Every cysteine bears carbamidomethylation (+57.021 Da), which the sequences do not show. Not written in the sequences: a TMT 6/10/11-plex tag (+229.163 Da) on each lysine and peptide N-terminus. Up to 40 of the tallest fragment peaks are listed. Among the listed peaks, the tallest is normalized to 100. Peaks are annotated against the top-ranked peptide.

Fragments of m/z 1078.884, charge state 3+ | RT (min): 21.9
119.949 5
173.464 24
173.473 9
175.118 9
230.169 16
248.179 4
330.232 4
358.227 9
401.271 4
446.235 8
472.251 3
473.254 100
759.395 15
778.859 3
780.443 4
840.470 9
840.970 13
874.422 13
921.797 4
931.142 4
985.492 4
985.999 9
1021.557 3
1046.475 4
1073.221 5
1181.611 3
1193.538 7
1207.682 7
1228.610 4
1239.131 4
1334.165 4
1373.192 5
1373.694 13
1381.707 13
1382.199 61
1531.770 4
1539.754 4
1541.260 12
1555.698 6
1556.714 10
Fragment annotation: 473.254 b2; 230.169 intact tag; 759.395 y7; 1381.707 y23^2+; 840.970 b11^2+ M+1; 1373.694 y23-17^2+ M+1; 874.422 y8; 1556.714 y14 M+1; 840.470 b11^2+; 358.227 b1; 175.118 y1; 446.235 y4; 1193.538 y11; 1555.698 y14; 1073.221 precursor-17^3+; 1373.192 y23-17^2+; 1046.475 y10; 330.232 a1; 780.443 b5; 985.492 y16^2+; 1021.557 b14^2+
First choice: QDPPILNEEGKPHQFGDDIAEAAER (strong)
Modifications: only the fixed ones
Molecular formula: C135[13C]8H222N36[15N]2O47
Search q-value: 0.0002
Protein match: asparagine--tRNA ligase (CTHT_0069950, G0SHG6)
Protein's organism: Chaetomium thermophilum
Order not fixed by the main ion series: P3-I5, L6-E9, G10-K11, P12-Q14, G16-D17, I19-E21, A22-E24

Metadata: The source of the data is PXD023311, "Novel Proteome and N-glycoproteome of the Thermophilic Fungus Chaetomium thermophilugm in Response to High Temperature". The biological material was derived from Thermochaetoides thermophila. Sample conditions: strain: CGMCC 3.17990; material: mycelium; medium: CCM medium; time: 3 days growth; temperature: 30, 50 and 55 °C mixed in one TMT set; fraction: 3. Enzyme: trypsin. Instrument: Q Exactive Plus; fragmentation: HCD.